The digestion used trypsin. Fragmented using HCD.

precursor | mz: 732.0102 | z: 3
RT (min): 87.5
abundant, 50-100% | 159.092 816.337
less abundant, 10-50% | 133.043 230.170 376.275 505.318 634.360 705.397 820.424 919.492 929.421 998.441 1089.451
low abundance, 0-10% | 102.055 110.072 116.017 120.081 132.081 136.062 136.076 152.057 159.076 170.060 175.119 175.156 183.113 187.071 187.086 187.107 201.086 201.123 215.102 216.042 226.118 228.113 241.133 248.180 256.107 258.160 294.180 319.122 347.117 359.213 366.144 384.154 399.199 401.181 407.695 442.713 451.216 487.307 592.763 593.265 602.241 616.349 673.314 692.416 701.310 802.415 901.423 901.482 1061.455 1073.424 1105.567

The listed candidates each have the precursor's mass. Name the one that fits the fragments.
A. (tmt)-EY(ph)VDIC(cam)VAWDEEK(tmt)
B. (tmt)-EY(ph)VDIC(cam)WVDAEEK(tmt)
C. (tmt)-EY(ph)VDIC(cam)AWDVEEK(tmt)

(tmt)-EY(ph)VDIC(cam)WVDAEEK(tmt), candidate B.

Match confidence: firm
Fragment matches:
102.055: imm(E)
133.043: imm(C(cam))
136.076: imm(Y)
159.076: int DA-CO
159.092: imm(W)
187.071: int DA
187.107: int VD-CO
201.086: int AE
215.102: int VD
216.042: imm(Y(ph))
230.170: whole tag
319.122: int C(cam)W-CO
347.117: int C(cam)W
359.213: b1
376.275: y1
401.181: int WVD
487.307: y2-H2O
505.318: y2
602.241: b2
616.349: y3-H2O
634.360: y3
673.314: a3
701.310: b3
705.397: y4
802.415: y5-H2O
816.337: b4
820.424: y5
901.423: a5
901.482: y6-H2O
919.492: y6
929.421: b5
1061.455: a6
1089.451: b6
1105.567: y7